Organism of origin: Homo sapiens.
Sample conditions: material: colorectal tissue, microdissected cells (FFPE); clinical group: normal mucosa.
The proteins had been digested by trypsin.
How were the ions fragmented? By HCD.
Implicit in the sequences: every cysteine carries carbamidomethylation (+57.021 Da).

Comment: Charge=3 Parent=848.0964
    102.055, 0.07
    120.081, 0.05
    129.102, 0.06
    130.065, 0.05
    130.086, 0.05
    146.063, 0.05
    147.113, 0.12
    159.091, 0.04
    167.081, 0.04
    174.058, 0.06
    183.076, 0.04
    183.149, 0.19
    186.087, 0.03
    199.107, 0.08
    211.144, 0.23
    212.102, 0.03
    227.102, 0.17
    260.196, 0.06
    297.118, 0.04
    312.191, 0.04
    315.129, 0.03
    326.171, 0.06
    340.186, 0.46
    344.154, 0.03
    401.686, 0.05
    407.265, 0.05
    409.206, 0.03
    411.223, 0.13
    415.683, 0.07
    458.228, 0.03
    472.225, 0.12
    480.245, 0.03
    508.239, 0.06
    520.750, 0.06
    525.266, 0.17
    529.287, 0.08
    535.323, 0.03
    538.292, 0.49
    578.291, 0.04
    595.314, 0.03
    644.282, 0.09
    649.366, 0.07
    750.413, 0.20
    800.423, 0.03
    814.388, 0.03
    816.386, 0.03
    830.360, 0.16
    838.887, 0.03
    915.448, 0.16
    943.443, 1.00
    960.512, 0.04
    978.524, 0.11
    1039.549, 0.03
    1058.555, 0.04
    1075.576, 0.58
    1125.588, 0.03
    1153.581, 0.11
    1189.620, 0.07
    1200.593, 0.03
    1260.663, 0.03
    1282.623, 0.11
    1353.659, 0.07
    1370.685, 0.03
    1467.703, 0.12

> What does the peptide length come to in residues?
It contains 21 residues.

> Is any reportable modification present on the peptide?
Yes, this peptide has acetylation on the N-terminus.

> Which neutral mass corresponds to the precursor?
Take the m/z, subtract 1.00728, multiply what remains by 3, and you get 2541.267 Da.

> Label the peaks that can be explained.
y1 +K = 147.113 | y2 +L = 260.196 | y3 +F = 407.265 | y4 +Q = 535.323 | y5 +N = 649.366 | y6 +T = 750.413 | y8 +EV = 978.524 | y9 +P = 1075.576 | y9²⁺ = 538.292 | y10 +N = 1189.620 | y10²⁺ = 595.314 | y11 +A = 1260.663 | y14²⁺ +PLE = 800.423 | b1 +(ac)-M = 174.058 | b5 = 644.282 | b6 +W = 830.360 | b6²⁺ = 415.683 | b7 +L = 943.443 | b7²⁺ = 472.225 | b8²⁺ +P = 520.750 | b9 +L = 1153.581 | b10 +E = 1282.623 | b11 +A = 1353.659 | b12 +N = 1467.703 | y1-H2O = 129.102 | y1-NH3 = 130.086 | y8-H2O = 960.512 | y9-NH3 = 1058.555 | y9-H2O²⁺ = 529.287 | b14-NH3²⁺ = 838.887 | a1 = 146.063 | a7 = 915.448 | a9 = 1125.588 | internal LP-CO = 183.149 | internal GQ = 186.087 | internal PE-CO = 199.107 | internal LP = 211.144 | internal NP = 212.102 | internal PE = 227.102 | internal EGQ-H2O = 297.118 | internal EGQ = 315.129 | internal PEV = 326.171 | internal PLE = 340.186 | internal TNQ = 344.154 | internal PLEA = 411.223 | internal PLEAN = 525.266 | immonium E = 102.055 | immonium F = 120.081 | immonium W = 159.091

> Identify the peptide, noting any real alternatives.
(ac)-MEGQRWLPLEANPEVTNQFLK
Probability correct: 0.99

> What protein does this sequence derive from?
Ubiquitin carboxyl-terminal hydrolase isozyme L3 (UCHL3, P15374), residues 1 to 21.

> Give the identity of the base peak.
Peak at m/z 943.443, assigned b7: the first 7 residues (MEGQRWL), charge 1+.